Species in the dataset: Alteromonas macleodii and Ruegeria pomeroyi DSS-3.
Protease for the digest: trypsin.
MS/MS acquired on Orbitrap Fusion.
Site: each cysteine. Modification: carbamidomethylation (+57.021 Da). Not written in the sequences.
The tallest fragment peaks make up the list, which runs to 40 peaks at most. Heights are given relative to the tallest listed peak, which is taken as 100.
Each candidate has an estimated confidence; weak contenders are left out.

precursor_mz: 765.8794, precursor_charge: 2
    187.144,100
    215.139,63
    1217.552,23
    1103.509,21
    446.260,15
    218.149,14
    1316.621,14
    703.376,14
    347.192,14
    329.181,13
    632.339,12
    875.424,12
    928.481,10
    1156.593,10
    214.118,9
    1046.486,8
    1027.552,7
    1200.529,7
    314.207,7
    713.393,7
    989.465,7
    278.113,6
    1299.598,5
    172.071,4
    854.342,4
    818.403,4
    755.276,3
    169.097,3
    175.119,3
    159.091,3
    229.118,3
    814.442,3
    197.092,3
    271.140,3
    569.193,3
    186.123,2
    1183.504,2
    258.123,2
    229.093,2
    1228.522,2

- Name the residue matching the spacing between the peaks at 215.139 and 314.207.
  The gap equals 99.068 and corresponds to valine (V), which has a residue mass of 99.068.

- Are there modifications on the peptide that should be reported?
  No, there is none to report.

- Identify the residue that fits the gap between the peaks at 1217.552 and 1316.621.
  The gap is 99.069, which matches valine (V), residue mass 99.068.

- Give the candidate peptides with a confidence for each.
  1. TIVNGGNGDAWVEAK 0.99

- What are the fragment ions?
  159.09 imm W; 172.07 internal-NG; 186.12 internal-VN-CO; 187.14 a2; 214.12 internal-VN; 215.14 b2; 218.15 y2; 229.09 internal-NGG; 229.12 internal-VE; 258.12 internal-AW; 271.14 internal-VNG; 314.21 b3; 329.18 y3-H2O; 347.19 y3; 446.26 y4; 632.34 y5; 703.38 y6; 818.40 y7; 875.42 y8; 989.47 y9; 1046.49 y10; 1103.51 y11; 1200.53 y12-NH3; 1217.55 y12; 1299.60 y13-NH3; 1316.62 y13

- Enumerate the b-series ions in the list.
  b2 and b3.

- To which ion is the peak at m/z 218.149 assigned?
  Peak m/z 218.149 -> y2: the last 2 residues (AK), charge 1+.